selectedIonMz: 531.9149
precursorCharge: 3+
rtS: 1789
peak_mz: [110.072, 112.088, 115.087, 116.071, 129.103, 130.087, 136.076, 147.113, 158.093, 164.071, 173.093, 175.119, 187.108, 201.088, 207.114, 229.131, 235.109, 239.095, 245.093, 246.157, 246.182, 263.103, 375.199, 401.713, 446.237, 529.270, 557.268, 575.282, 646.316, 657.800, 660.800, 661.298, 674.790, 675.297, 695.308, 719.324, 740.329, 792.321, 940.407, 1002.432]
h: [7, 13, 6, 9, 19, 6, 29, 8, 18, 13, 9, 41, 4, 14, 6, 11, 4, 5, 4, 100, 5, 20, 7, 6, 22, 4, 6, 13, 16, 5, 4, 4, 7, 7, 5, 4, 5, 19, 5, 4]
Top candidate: (fo)-YAEERDRAEAEAR (strong)
Mods: formylation on the N-terminus; Formula: C64H100N22O26; Precursor mass error: +3.1 ppm; Cleavages seen: 8 of 12
Explained peaks: 246.157 = y2, 175.119 = y1, 136.076 = immonium Y, 446.237 = y4, 263.103 = b2, 792.321 = b6, 158.093 = y1-NH3, 646.316 = y6, 201.088 = int AE, 164.071 = a1, 112.088 = immonium R-NH3, 575.282 = y5, 229.131 = y2-NH3, 173.093 = int AE-CO, 675.297 = b11^2 M+1, 674.790 = b11^2, 375.199 = y3, 557.268 = y5-H2O, 401.713 = y7^2, 657.800 = y11-NH3^2, 245.093 = b2-H2O, 1002.432 = b8-NH3, 235.109 = a2

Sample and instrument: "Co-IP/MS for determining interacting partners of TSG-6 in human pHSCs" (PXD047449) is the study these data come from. The sample was prepared from Homo sapiens. Recorded for this sample: material: primary hepatic stellate cells; treatment: vehicle (PBS); time: 1 h; extract: anti-His tag co-immunoprecipitation. Digestion was done with trypsin. Instrument: Orbitrap Fusion (fragmentation by HCD).